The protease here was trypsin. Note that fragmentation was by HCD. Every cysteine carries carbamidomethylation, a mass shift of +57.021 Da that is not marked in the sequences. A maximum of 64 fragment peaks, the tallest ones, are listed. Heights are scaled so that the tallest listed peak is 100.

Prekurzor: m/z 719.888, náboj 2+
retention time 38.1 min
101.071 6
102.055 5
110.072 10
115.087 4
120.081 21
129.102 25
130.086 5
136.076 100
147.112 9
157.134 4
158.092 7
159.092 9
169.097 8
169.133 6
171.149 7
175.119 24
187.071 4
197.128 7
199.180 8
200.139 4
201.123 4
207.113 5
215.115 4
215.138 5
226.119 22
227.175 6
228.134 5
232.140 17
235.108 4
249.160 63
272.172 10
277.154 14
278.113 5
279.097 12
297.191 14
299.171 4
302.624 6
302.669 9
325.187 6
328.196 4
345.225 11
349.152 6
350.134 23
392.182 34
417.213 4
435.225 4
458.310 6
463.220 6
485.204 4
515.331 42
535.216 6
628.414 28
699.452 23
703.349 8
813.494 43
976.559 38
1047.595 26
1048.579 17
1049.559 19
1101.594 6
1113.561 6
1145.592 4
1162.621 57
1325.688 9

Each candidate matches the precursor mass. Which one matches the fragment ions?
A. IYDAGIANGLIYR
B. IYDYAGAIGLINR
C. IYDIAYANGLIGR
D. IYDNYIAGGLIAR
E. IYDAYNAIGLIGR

Final answer: E, IYDAYNAIGLIGR.

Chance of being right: 99%
Fragment ions: 136.076 imm Y; 249.160 a2; 1162.621 y11; 813.494 y8; 515.331 y5; 976.559 y9; 392.182 b3; 628.414 y6; 1047.595 y10; 175.119 y1; 699.452 y7; 350.134 int(YDA); 232.140 y2; 277.154 b2; 279.097 int(YD); 345.225 y3; 1325.688 y12; 199.180 int(LI-CO); 158.092 y1-NH3; 463.220 b4; 227.175 int(LI); 349.152 int(AYN); 458.310 y4; 207.113 int(AY-CO); 278.113 int(YN); 187.071 int(DA); 215.115 y2-NH3; 328.196 y3-NH3; 299.171 int(NAI); 435.225 a4; 1145.592 y11-NH3; 235.108 int(AY)